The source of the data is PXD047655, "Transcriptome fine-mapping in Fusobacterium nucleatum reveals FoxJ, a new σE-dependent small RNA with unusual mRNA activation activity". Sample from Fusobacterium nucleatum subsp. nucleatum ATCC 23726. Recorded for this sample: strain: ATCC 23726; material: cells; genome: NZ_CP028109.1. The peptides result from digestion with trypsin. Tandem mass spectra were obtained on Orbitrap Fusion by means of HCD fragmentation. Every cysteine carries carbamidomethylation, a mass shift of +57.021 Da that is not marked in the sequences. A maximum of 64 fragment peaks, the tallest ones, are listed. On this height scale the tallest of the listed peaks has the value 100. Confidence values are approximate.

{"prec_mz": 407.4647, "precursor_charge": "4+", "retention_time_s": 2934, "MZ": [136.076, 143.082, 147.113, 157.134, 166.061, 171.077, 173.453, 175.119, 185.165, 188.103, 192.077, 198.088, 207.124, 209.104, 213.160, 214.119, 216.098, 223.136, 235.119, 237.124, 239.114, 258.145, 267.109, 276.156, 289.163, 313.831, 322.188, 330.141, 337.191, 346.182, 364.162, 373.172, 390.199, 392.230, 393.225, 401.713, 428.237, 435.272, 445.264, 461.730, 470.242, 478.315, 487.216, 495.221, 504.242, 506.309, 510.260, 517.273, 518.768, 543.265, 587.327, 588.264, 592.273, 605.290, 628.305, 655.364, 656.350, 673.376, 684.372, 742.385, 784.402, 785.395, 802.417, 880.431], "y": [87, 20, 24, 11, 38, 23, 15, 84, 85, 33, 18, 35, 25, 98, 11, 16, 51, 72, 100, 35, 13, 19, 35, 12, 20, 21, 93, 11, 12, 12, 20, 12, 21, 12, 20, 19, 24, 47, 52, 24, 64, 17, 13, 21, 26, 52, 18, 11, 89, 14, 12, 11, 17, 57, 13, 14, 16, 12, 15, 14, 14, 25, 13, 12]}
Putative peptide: LVNTYPHELDGGRR, 0.99
PTMs: none; Elemental formula: C70H111N23O22; Calculated mass: 1625.8274 Da; Cleavages seen: 7 of 13; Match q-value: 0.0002; Protein: ABC transporter, ATP-binding protein (oppF4, D5RBU9); Residues: 142-155
Peak labels:
235.119: int. PH
518.768: y9++
136.076: immonium Y
185.165: a2
175.119: y1
223.136: y4++
470.242: y8++
445.264: y4
216.098: int. NT
267.109: int. HE
198.088: int. NT-H2O
188.103: int. NT-CO
785.395: y7-NH3
207.124: int. PH-CO
461.730: y8-NH3++
428.237: y4-NH3
313.831: y8+++
495.221: int. HELD
364.162: int. PHE
401.713: y7++
510.260: y9-NH3++
592.273: int. PHELD
656.350: y6-NH3
214.119: int. VN
784.402: y7-H2O
543.265: y5-NH3
655.364: y6-H2O
802.417: y7
239.114: int. HE-CO
673.376: y6
346.182: y9+++
337.191: y6++
213.160: b2